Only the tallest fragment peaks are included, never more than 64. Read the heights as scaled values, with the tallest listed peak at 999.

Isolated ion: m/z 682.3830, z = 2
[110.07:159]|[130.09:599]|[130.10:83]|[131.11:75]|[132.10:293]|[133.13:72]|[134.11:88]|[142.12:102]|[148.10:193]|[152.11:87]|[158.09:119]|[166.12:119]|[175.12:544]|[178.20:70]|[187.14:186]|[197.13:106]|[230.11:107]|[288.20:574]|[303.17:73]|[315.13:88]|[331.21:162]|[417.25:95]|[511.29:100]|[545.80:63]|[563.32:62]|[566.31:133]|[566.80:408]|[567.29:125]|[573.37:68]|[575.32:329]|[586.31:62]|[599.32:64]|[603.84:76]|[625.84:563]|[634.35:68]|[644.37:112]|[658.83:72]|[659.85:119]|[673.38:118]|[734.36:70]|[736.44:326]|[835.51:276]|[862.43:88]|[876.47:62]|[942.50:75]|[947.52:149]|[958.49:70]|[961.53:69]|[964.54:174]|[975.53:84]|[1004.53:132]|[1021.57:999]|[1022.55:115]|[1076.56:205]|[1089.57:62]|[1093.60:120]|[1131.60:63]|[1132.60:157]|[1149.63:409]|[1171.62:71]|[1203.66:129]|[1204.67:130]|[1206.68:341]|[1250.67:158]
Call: LTQGEVYK[Dimethyl]ELR (90%)
Modifications: dimethylation on K8 | Elemental formula: C61H102N16O19 | Monoisotopic mass: 1362.7507 Da | Precursor mass error: +0.5 ppm | Matched intensity: 59% | Bond coverage: 10 of 10 | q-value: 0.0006 | Source protein: Fatty acid synthase (Fasn, P19096) | Species: Mus musculus | Measured neutral mass: 1362.751 Da
Marked peaks:
- y1-NH3, 158.09
- y1, 175.12
- a2, 187.14
- b2-H2O, 197.13
- internal TQ, 230.11
- y2, 288.20
- internal QGE, 315.13
- y3, 417.25
- y8²⁺, 511.29
- y9-H2O²⁺, 566.31
- y9-NH3²⁺, 566.80
- y4, 573.37
- y9²⁺, 575.32
- y10²⁺, 625.84
- precursor-H2O²⁺, 673.38
- y5, 736.44
- y6, 835.51
- b8, 947.52
- y7, 964.54
- y8-NH3, 1004.53
- y8, 1021.57
- b9, 1076.56
- y9-H2O, 1131.60
- y9-NH3, 1132.60
- y9, 1149.63
- y10, 1250.67

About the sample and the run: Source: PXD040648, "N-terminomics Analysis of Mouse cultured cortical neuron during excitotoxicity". The specimen is from Mus musculus. Sample conditions: strain: C57BL/6; material: primary cortical neurons (embryonic, 7 days in vitro); medium: neurobasal medium with B27; extract: N-terminal peptide enrichment (TAILS); fraction: fraction 2. The enzyme used for digestion was trypsin. These are HCD spectra acquired on LTQ Orbitrap.